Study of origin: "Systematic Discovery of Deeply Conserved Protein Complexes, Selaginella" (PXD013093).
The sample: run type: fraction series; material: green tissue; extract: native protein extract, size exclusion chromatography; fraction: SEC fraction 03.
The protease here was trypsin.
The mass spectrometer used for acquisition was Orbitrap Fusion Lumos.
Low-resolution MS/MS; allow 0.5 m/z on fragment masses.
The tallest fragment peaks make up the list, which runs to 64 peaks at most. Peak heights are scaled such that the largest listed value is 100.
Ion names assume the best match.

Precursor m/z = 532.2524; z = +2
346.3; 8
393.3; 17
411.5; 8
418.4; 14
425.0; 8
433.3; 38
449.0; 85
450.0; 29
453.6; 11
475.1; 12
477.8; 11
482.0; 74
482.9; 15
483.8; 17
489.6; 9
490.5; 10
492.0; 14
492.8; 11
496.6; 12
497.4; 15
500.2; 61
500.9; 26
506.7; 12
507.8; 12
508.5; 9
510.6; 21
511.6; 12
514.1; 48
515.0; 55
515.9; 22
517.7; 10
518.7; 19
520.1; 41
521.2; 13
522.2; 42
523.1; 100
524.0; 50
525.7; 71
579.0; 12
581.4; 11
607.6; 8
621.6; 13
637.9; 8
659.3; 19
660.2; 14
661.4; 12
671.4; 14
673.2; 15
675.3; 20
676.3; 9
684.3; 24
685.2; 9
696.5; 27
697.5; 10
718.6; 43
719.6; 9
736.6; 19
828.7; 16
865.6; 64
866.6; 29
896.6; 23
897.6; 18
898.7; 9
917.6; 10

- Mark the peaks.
  393.3: y3 +VM(ox)K, 865.6: y7, 433.3: y7^2+, 482.0: y8^2+ +P, 671.4: b6, 523.1: prec-18^2+, 866.6: y7 isotope

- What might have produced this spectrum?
    TPEDIDVM(ox)K: 0.99

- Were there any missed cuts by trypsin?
  It has none.

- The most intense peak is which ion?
  What appears at m/z 523.1 is prec-18^2+, namely the whole peptide after loss of water.

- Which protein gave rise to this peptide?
  Pyruvate, phosphate dikinase (SELMODRAFT_230748, D8R4T7), residues 309 to 317 (shared; other genes: 1).